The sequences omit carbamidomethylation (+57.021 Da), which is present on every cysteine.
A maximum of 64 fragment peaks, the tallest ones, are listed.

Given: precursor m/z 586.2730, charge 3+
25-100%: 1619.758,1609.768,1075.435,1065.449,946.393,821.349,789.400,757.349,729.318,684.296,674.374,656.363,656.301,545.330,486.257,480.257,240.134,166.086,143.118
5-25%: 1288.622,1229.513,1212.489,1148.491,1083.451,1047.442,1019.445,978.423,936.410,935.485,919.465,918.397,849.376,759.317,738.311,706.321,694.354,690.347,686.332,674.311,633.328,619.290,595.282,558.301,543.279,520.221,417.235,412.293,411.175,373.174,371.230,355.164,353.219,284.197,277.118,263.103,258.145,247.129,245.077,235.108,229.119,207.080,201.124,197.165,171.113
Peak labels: y2 +LD at 247.129 | y4 +IG at 417.235 | y5 +K at 545.330 | y6 +E at 674.374 | y7 +D at 789.400 | y14 at 1609.768 | b4 at 520.221 | b5 +V at 619.290 | b6 +S at 706.321 | b7 +D at 821.349 | b7 2+ at 411.175 | b9 +FD at 1083.451 | b10 +E at 1212.489 | y2-H2O at 229.119 | y6-H2O at 656.363 | b7-CH4SO at 757.349 | b9-CH4SO at 1019.445 | b10-CH4SO at 1148.491 | a2 at 207.080 | internal IGL at 284.197 | internal EKI-H2O at 353.219 | internal DEK-H2O at 355.164 | internal EKI at 371.230 | internal DEK at 373.174 | internal KIGL at 412.293 | internal DEKI at 486.257
Likeliest peptide: M[+15.9949]SERVSDFDEKIGLD
Chance of being right: 0.99
PTMs: oxidation on M1; Calculated monoisotopic mass: 1755.7985 Da; Mass error: -0.8 ppm; Explained intensity: 47%; Bond coverage: 10 of 14; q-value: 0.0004; Organism: Caenorhabditis elegans; Measured neutral mass: 1755.797 Da

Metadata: The analysed material came from Caenorhabditis elegans. The sample: strain: syp-4::ha(ie29); gfp::cosa-1(meIs8); genotype: HA-tagged SYP-4, GFP-tagged COSA-1; material: meiotic nuclei from germline; time: young adult (48 hours after L1); medium: peptone-enriched nematode growth medium with E. coli OP50; treatment: bait: anti-HA antibody (SYP-4::HA); extract: anti-HA immunoprecipitation, in-gel digestion. Peptides were generated by digestion with chymotrypsin.